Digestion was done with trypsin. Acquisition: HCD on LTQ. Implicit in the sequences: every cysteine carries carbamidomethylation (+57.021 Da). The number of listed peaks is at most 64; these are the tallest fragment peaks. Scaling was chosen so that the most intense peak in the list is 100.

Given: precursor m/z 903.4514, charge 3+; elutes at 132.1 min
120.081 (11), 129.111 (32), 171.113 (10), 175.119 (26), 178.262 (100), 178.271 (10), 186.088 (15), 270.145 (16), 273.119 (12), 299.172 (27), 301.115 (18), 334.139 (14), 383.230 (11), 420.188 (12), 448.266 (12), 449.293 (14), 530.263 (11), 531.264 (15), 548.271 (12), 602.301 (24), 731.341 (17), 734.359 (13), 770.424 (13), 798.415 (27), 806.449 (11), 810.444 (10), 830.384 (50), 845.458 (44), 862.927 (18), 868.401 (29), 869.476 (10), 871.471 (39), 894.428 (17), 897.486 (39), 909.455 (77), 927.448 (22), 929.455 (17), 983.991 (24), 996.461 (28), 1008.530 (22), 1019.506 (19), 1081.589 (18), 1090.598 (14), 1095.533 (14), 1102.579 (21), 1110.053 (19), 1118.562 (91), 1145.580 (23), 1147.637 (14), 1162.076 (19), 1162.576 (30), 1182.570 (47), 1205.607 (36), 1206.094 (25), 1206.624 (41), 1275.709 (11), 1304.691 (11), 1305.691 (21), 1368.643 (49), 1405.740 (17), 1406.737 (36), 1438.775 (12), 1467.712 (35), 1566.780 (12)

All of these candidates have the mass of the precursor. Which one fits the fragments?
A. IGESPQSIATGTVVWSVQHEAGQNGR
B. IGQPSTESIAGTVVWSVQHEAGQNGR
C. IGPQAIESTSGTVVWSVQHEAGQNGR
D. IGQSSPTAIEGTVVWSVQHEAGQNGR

IGQSSPTAIEGTVVWSVQHEAGQNGR, option D. The counts of b and y ions that match are 15 for A, 17 for B, 15 for C and 21 for D.

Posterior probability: 99%
Fragment matches: 175.119: y1; 531.264: y5; 602.301: y6; 731.341: y7; 868.401: y8; 996.461: y9; 1095.533: y10; 548.271: y10^2+; 1182.570: y11; 1368.643: y12; 1467.712: y13; 734.359: y13^2+; 1566.780: y14; 862.927: y16^2+; 927.448: y17^2+; 983.991: y18^2+; 1019.506: y19^2+; 1118.562: y21^2+; 1162.076: y22^2+; 171.113: b2; 299.172: b3; 1110.053: y21-NH3^2+; 270.145: int. PTA; 273.119: int. GQS; 383.230: int. PTAI; 1162.576: y22^2+ M+1